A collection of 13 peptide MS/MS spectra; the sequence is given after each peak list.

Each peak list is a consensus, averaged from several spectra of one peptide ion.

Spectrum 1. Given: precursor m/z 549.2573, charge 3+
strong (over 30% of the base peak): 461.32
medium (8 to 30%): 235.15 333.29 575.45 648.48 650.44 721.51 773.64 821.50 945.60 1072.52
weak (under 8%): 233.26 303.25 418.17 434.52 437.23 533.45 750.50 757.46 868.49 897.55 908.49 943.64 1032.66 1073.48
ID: PHC[Carbamidomethyl]QVDMGFLGTAGR - strong, 90%
Calculated mass: 1644.7501 Da | Cleavages seen: 6 of 14 | Order not fixed by the main ion series: P1-H2, C3-M7, G11-T12, A13-R15
Ions assigned: 303.25 [y3] | 461.32 [y5] | 721.51 [y7] | 235.15 [b2] | 868.49 [b7] | 1072.52 [b9] | 908.49 [b8-NH3] | 1073.48 [b9 iso1]

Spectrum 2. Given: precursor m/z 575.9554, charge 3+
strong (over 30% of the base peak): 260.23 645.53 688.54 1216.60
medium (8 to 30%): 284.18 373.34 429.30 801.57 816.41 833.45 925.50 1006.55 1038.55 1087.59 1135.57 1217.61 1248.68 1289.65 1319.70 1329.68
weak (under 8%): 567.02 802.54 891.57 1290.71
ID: M[Oxidation]AEYREELWELLK - strong, 90%
Calculated mass: 1724.8444 Da | Cleavages seen: 4 of 12 | Order not fixed by the main ion series: M1-E7, W9-E10, L12-K13
Ions assigned: 260.23 [y2] | 373.34 [y3] | 688.54 [y5] | 801.57 [y6] | 925.50 [b7] | 1038.55 [b8] | 802.54 [y6 iso1]

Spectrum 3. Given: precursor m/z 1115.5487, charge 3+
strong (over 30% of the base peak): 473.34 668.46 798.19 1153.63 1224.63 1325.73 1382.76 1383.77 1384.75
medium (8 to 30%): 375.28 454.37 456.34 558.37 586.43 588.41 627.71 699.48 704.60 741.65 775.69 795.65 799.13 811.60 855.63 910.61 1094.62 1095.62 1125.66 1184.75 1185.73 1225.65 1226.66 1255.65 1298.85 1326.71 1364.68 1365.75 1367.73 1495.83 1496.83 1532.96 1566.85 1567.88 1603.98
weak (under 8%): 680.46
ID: NSSAEVIQHGAC[Carbamidomethyl]LGLGLAALGTADEEIYEDIK - strong, 90%
Calculated mass: 3343.6242 Da | Cleavages seen: 11 of 31 | Order not fixed by the main ion series: N1-V6, I7-A11, C12-L13, G14-G16, L17-A18, D24-E29, D30-K32
Ions assigned: 375.28 [y3] | 1153.63 [y9] | 1224.63 [y10] | 1325.73 [y11] | 1382.76 [y12] | 1495.83 [y13] | 1566.85 [y14] | 588.41 [b6] | 1094.62 [b11] | 1367.73 [b13] | 798.19 [b16²⁺] | 1364.68 [y12-H2O] | 1365.75 [y12-NH3] | 1095.62 [b11 iso1] | 1225.65 [y10 iso1] | 1326.71 [y11 iso1] | 1383.77 [y12 iso1] | 1496.83 [y13 iso1] | 1567.88 [y14 iso1]

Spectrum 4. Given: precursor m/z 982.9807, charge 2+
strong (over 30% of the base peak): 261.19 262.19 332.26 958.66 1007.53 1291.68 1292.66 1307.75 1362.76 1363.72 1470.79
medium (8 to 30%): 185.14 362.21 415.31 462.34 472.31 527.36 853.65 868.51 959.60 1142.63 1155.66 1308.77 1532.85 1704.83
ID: LFTAGIAHFYEGYYANK - very strong, 99%
Calculated mass: 1963.9468 Da | Cleavages seen: 8 of 16 | Order not fixed by the main ion series: L1-T3, G5-I6, H8-F9, Y10-G12, A15-K17
Ions assigned: 332.26 [y3] | 1007.53 [y8] | 1291.68 [y10] | 1362.76 [y11] | 1532.85 [y13] | 362.21 [b3] | 958.66 [b9] | 1307.75 [b12] | 1470.79 [b13] | 415.31 [b4-H2O] | 472.31 [b5-H2O] | 462.34 [a5] | 261.19 [y2 or b2] | 1704.83 [y15 or b15] | 959.60 [b9 iso1] | 1292.66 [y10 iso1] | 1308.77 [b12 iso1] | 1363.72 [y11 iso1]

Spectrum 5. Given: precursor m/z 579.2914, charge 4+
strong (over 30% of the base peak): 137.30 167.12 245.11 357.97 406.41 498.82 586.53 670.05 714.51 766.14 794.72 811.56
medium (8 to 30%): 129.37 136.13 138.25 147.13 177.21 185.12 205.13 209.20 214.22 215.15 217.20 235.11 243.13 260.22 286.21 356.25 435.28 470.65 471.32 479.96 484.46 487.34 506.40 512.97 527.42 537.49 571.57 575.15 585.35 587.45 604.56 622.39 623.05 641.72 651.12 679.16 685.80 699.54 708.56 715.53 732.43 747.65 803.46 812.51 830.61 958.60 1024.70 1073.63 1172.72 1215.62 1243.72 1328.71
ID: QMDEVFAHLAVDFPHAAFLR - very strong, 99%
Calculated mass: 2313.1365 Da | Cleavages seen: 10 of 19 | Order not fixed by the main ion series: Q1-M2, D3-E4, V5-A7, H8-L9, D12-F13, H15-A16, F18-R20
Ions assigned: 435.28 [y3] | 506.40 [y4] | 714.51 [y6] | 357.97 [y6²⁺] | 811.56 [y7] | 406.41 [y7²⁺] | 1073.63 [y9] | 537.49 [y9²⁺] | 1172.72 [y10] | 1243.72 [y11] | 622.39 [y11²⁺] | 747.65 [y13²⁺] | 498.82 [y13³⁺] | 604.56 [y16³⁺] | 260.22 [b2] | 243.13 [b2-NH3] | 585.35 [b5-H2O] | 732.43 [b6-H2O] | 803.46 [b7-H2O] | 479.96 [b8²⁺ or y8²⁺] | 571.57 [y15³⁺ or b10²⁺] | 670.05 [b12-H2O²⁺ or y12-H2O²⁺] | 679.16 [y12²⁺ or b12²⁺] | 958.60 [y8 or b8] | 575.15 [p-H2O⁴⁺] | 715.53 [y6 iso1] | 812.51 [y7 iso1]

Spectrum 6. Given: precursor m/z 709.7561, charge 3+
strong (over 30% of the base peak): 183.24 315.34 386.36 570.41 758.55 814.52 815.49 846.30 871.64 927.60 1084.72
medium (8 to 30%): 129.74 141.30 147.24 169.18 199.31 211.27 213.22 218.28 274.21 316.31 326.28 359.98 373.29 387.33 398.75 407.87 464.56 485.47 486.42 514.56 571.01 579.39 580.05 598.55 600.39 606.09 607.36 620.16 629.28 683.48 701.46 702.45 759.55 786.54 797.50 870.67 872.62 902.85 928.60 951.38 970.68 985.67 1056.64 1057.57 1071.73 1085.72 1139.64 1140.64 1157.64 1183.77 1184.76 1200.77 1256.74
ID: LLPILADAHVVDLQDLLLR - very strong, 99%
Calculated mass: 2126.2463 Da | Cleavages seen: 9 of 18 | Order not fixed by the main ion series: L5-H9, L13-Q14, L16-R19
Ions assigned: 514.56 [y4] | 315.34 [y5²⁺] | 870.67 [y7] | 985.67 [y8] | 1084.72 [y9] | 1183.77 [y10] | 846.30 [y15²⁺] | 902.85 [y16²⁺] | 951.38 [y17²⁺] | 199.31 [a2] | 629.28 [y5 or b12²⁺] | 1085.72 [y9 iso1] | 1184.76 [y10 iso1]

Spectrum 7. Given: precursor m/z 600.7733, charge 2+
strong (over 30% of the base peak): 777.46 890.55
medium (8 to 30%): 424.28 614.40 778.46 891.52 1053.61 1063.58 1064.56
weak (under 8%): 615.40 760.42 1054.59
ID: M[Oxidation]YIYFYER - very strong, 99%
Calculated mass: 1199.5321 Da | Cleavages seen: 4 of 7 | Order not fixed by the main ion series: F5-R8
Ions assigned: 614.40 [y4] | 777.46 [y5] | 890.55 [y6] | 1053.61 [y7] | 424.28 [b3] | 760.42 [y5-NH3] | 615.40 [y4 iso1] | 778.46 [y5 iso1] | 891.52 [y6 iso1] | 1054.59 [y7 iso1]

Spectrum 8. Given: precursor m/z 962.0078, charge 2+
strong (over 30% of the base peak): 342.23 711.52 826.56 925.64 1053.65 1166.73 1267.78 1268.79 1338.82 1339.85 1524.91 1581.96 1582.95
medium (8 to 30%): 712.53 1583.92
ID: NQVGWATLQVDQLPPTR - very strong, 99%
Calculated mass: 1922.0010 Da | Cleavages seen: 9 of 16 | Order not fixed by the main ion series: N1-V3, Q12-R17
Ions assigned: 711.52 [y6] | 826.56 [y7] | 925.64 [y8] | 1053.65 [y9] | 1166.73 [y10] | 1267.78 [y11] | 1338.82 [y12] | 1524.91 [y13] | 1581.96 [y14] | 342.23 [b3] | 712.53 [y6 iso1] | 1268.79 [y11 iso1] | 1339.85 [y12 iso1] | 1582.95 [y14 iso1]

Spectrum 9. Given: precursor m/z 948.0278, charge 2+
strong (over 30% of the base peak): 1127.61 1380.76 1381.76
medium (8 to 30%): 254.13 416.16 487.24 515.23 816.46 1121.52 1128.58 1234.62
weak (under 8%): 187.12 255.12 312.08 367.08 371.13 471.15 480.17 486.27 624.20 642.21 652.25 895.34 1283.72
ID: LSTNVPGVPVDESNLIIK - strong, 90%
Calculated mass: 1894.0411 Da | Cleavages seen: 6 of 17 | Order not fixed by the main ion series: L1-N4, G7-V8, P9-D11, E12-N14, L15-K18
Ions assigned: 486.27 [y4] | 816.46 [y7] | 1127.61 [y10] | 1283.72 [y12] | 642.21 [y12²⁺] | 1380.76 [y13] | 416.16 [b4] | 515.23 [b5] | 652.25 [b7-NH3] | 487.24 [a5] | 1128.58 [y10 iso1] | 1381.76 [y13 iso1]

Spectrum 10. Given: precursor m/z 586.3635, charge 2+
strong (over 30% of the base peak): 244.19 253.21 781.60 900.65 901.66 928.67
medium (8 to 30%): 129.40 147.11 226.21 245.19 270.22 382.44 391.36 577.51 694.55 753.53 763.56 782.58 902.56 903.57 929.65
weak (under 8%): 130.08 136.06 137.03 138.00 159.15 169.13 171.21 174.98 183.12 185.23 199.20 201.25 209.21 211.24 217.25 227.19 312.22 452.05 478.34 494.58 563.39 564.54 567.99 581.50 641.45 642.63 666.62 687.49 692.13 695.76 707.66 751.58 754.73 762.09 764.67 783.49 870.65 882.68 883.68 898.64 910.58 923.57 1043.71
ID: LRPLTLSFPK - very strong, 99%
Calculated mass: 1170.7125 Da | Cleavages seen: 6 of 9 | Order not fixed by the main ion series: L1-R2, P3-T5
Ions assigned: 147.11 [y1] | 244.19 [y2] | 391.36 [y3] | 478.34 [y4] | 270.22 [b2] | 581.50 [b5] | 694.55 [b6] | 781.60 [b7] | 928.67 [b8] | 130.08 [y1-NH3] | 226.21 [y2-H2O] | 253.21 [b2-NH3] | 563.39 [b5-H2O] | 763.56 [b7-H2O] | 382.44 [b7-H2O²⁺] | 910.58 [b8-H2O] | 753.53 [a7] | 900.65 [a8] | 577.51 [p-H2O²⁺] | 782.58 [b7 iso1] | 929.65 [b8 iso1]

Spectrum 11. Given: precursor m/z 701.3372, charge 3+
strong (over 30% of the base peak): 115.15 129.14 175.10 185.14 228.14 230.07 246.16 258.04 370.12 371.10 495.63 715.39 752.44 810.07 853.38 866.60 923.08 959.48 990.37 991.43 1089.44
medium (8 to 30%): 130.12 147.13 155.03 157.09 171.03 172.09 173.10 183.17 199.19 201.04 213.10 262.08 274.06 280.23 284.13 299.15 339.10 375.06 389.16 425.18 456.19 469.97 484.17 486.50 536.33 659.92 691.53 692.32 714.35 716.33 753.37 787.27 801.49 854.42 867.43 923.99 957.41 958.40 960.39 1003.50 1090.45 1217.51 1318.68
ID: PC[Carbamidomethyl]LIDGQTGAVHTYAEVDR - very strong, 99%
Calculated mass: 2100.9899 Da | Cleavages seen: 10 of 18 | Order not fixed by the main ion series: P1-C2, D5-Q7, G9-A10, T13-E16, V17-D18
Ions assigned: 175.10 [y1] | 389.16 [y3] | 853.38 [y7] | 990.37 [y8] | 495.63 [y8²⁺] | 1089.44 [y9] | 1217.51 [y11] | 1318.68 [y12] | 659.92 [y12²⁺] | 810.07 [y15²⁺] | 866.60 [y16²⁺] | 923.08 [y17²⁺] | 258.04 [b2] | 371.10 [b3] | 484.17 [b4] | 157.09 [y1-H2O] | 536.33 [y9-H2O²⁺] | 230.07 [a2] | 456.19 [a4] | 752.44 [y14²⁺ or y6] | 854.42 [y7 iso1] | 991.43 [y8 iso1] | 1090.45 [y9 iso1]

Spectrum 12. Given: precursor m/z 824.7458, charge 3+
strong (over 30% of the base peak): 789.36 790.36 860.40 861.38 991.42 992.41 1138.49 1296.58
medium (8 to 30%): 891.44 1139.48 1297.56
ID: QPLSPPALSGDLGTFMAWVDDVR - strong, 90%
Calculated mass: 2471.2155 Da | Cleavages seen: 5 of 22 | Order not fixed by the main ion series: Q1-L12, G13-T14, W18-R23
Ions assigned: 789.36 [y6] | 860.40 [y7] | 991.42 [y8] | 1138.49 [y9] | 1296.58 [y11] | 891.44 [b9 or y16²⁺] | 790.36 [y6 iso1] | 861.38 [y7 iso1] | 992.41 [y8 iso1] | 1139.48 [y9 iso1] | 1297.56 [y11 iso1]

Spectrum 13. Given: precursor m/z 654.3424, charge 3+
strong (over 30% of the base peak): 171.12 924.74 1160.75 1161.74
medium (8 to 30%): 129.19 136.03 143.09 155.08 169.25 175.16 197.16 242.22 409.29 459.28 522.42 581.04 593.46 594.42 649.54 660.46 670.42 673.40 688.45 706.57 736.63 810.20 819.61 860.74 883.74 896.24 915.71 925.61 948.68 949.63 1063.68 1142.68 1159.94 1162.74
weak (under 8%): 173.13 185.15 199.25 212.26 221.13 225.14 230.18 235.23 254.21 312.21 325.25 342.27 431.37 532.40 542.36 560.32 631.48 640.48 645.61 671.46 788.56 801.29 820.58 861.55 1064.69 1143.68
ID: LGATFSSHPN[Deamidated]ELIALFSR - very strong, 99%
Calculated mass: 1960.0054 Da | Cleavages seen: 15 of 17 | Order not fixed by the main ion series: F16-S17
Ions assigned: 175.16 [y1] | 409.29 [y3] | 522.42 [y4] | 593.46 [y5] | 706.57 [y6] | 819.61 [y7] | 948.68 [y8] | 1063.68 [y9] | 532.40 [y9²⁺] | 1160.75 [y10] | 581.04 [y10²⁺] | 649.54 [y11²⁺] | 736.63 [y13²⁺] | 810.20 [y14²⁺] | 860.74 [y15²⁺] | 896.24 [y16²⁺] | 924.74 [y17²⁺] | 171.12 [b2] | 242.22 [b3] | 688.45 [y6-H2O] | 640.48 [y11-H2O²⁺] | 915.71 [y17-H2O²⁺] | 325.25 [b4-H2O] | 1142.68 [b11 or y10-H2O] | 594.42 [y5 iso1] | 820.58 [y7 iso1] | 949.63 [y8 iso1] | 1064.69 [y9 iso1] | 1161.74 [y10 iso1]

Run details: The specimen is from Zea mays. The technique used to fragment the peptides was HCD. Fragment m/z values are accurate only to about 0.5.